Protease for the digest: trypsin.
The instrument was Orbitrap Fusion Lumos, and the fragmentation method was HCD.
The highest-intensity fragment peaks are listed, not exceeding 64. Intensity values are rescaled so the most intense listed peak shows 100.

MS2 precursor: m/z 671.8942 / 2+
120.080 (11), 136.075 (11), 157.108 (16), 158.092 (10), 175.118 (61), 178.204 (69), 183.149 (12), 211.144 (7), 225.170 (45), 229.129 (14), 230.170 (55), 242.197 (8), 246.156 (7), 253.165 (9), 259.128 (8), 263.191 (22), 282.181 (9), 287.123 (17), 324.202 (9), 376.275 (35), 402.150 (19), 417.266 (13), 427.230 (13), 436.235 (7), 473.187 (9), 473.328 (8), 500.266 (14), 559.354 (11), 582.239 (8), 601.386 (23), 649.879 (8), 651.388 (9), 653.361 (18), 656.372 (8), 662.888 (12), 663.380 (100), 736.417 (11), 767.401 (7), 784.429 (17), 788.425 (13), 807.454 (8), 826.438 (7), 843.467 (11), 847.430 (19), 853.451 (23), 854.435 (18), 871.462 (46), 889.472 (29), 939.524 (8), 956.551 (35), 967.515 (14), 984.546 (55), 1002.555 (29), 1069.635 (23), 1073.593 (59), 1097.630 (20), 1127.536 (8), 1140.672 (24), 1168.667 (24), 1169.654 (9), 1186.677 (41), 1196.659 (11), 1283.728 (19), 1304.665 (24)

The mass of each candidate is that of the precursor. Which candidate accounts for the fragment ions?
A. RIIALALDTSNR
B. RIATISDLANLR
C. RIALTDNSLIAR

C - RIALTDNSLIAR.

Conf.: very high
Fragment ions: y1-H2O at 157.108, y1-NH3 at 158.092, y1 at 175.118, y2-NH3 at 229.129, a2 at 242.197, y2 at 246.156, b2-NH3 at 253.165, b3-NH3 at 324.202, b8-H2O++ at 427.230, b8++ at 436.235, y5 at 559.354, b6-NH3 at 653.361, y6-NH3 at 656.372, precursor-H2O++ at 662.888, precursor-NH3++ at 663.380, b7-NH3 at 767.401, b7 at 784.429, y7 at 788.425, a8 at 843.467, b8-H2O at 853.451, b8-NH3 at 854.435, b8 at 871.462, y8 at 889.472, a9 at 956.551, b9-NH3 at 967.515, b9 at 984.546, y9 at 1002.555, a10 at 1069.635, y10 at 1073.593, b10 at 1097.630, a11 at 1140.672, b11 at 1168.667, y11-NH3 at 1169.654, y11 at 1186.677